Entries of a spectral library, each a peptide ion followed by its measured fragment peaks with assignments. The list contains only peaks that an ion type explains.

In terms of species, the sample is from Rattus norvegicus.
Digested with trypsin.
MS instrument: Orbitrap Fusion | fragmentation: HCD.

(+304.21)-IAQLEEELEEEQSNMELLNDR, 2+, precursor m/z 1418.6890
175.119|464 <y1>
243.134|50 <internal LE>
259.092|49 <internal EE>
290.146|61 <y2>
305.214|481 <cleaved tag>
387.162|81 <y3-NH3>
390.303|627 <a1>
404.188|98 <y3>
418.298|1000 <b1>
489.335|448 <b2>
517.272|118 <y4>
589.399|126 <a3>
617.393|519 <b3>
630.356|197 <y5>
702.482|43 <a4>
730.477|197 <b4>
759.398|51 <y6>
859.519|170 <b5>
890.438|44 <y7>
891.442|46 <y7 isotope>
988.562|106 <b6>
1091.514|59 <y9>
1092.514|67 <y9 isotope>
1117.604|121 <b7>
1118.607|126 <b7 isotope>
1219.571|63 <y10>
1220.573|81 <y10 isotope>
1230.688|38 <b8>
1231.692|56 <b8 isotope>
Chance of being right: 99%

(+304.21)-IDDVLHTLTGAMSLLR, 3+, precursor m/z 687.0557
175.119|276 <y1>
239.114|146 <internal HT>
251.150|74 <internal LH>
271.177|57 <y2-NH3>
305.215|94 <cleaved tag>
418.298|127 <b1>
499.286|293 <b6 2+>
533.326|164 <b2>
540.804|252 <b7-H2O 2+>
549.809|152 <b7 2+>
591.326|248 <y11-H2O 2+>
597.345|58 <b8-H2O 2+>
600.331|70 <y11 2+>
619.360|54 <y5>
648.352|1000 <b3>
690.395|61 <y6>
719.426|62 <a4>
747.420|970 <b4>
832.509|58 <a5>
848.466|519 <y8>
860.504|777 <b5>
961.549|487 <y9>
1044.587|87 <y10-H2O>
1062.597|650 <y10>
1181.645|113 <y11-H2O>
1199.655|170 <y11>
Chance of being right: 99%